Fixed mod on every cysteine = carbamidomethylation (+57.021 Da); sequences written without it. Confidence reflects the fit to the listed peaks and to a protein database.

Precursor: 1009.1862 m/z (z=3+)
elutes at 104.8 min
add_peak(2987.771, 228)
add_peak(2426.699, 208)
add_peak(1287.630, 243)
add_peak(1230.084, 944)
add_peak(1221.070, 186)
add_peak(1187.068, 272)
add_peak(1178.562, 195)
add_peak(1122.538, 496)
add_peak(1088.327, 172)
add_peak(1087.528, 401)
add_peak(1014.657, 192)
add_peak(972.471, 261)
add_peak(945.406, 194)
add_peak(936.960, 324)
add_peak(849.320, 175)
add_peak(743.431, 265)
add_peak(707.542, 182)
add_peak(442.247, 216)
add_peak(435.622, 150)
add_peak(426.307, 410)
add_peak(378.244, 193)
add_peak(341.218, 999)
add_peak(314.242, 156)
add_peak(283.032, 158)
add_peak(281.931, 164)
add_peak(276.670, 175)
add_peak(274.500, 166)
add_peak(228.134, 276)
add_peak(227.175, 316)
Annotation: y7+ (743.431), y18++ (936.960), y19++ (972.471), y22++ (1122.538), y24++ (1230.084), b2+ (227.175), b3+ (341.218), y24-H2O++ (1221.070), int LN (228.134)
First choice: LLNLLSQAQTASGPMVEQASQDGRGQAVR
Confidence: high
Chemical formula: C125H213N41O44S
Monoisotopic mass: 3024.5411 Da
Precursor error: -1.4 ppm
Bonds covered: 7 of 28
Source protein: Apolipoprotein A-II (apoa2, A0A671WM58)
Order taken from the database: S6-Q7, A8-T10, S12-D22, G23-R29

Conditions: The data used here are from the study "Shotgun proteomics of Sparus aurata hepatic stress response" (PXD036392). Organism(s): Sparus aurata. Experimental condition: material: liver; trial: hypoxia; time: 48 h. Proteins were digested with trypsin. Tandem mass spectra were obtained on Q Exactive.